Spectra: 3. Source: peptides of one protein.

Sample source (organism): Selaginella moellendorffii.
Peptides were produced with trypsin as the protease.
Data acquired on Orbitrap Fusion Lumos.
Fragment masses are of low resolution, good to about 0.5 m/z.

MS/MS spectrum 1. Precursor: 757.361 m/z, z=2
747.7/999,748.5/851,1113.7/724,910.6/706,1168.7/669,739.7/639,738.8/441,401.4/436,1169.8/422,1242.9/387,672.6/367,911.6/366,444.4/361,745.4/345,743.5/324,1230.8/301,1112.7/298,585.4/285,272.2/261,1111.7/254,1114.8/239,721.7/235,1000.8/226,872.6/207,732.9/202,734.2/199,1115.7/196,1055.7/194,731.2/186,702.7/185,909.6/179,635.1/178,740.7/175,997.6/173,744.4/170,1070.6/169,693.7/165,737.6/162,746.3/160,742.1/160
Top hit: VALDDQEENVEPR - confident
Annotation: 1113.7 is b10; 401.4 is y3; 1242.9 is b11; 672.6 is y11++; 743.5 is y6; 1230.8 is y10; 272.2 is y2; 1114.8 is b10 iso1; 1000.8 is y8; 872.6 is y7; 997.6 is b9-NH3; 744.4 is y6 iso1

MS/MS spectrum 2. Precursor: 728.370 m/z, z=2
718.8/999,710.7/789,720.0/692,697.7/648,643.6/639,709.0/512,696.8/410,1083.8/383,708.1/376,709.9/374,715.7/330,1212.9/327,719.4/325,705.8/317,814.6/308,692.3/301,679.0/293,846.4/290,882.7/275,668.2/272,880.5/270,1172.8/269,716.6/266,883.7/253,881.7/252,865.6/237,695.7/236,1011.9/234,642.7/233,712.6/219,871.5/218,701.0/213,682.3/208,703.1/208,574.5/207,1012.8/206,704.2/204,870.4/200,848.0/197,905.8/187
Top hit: VALDDQVENVEPK - confident
Annotation: 643.6 is y11++; 1083.8 is b10; 715.7 is y6; 1212.9 is b11; 719.4 is parent-H2O++; 814.6 is y7; 679.0 is y12++; 1172.8 is y10

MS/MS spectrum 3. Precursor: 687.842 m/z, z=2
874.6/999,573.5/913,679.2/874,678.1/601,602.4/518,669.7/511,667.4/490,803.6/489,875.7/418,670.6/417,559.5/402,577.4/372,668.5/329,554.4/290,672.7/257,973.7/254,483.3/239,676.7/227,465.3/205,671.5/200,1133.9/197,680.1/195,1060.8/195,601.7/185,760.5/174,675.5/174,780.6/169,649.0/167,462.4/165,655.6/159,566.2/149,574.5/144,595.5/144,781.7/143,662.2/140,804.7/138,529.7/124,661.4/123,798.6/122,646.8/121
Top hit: ENASVAILDEGEK - confident
Annotation: 874.6 is y8; 679.2 is parent-H2O++; 667.4 is b7-H2O; 803.6 is y7; 875.7 is y8 iso1; 577.4 is y5; 554.4 is b6-H2O; 973.7 is y9; 483.3 is b5-H2O; 1060.8 is y10; 780.6 is b8-H2O; 462.4 is y4; 804.7 is y7 iso1; 798.6 is b8

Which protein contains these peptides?
Uncharacterized protein (SELMODRAFT_446268, D8SPZ7).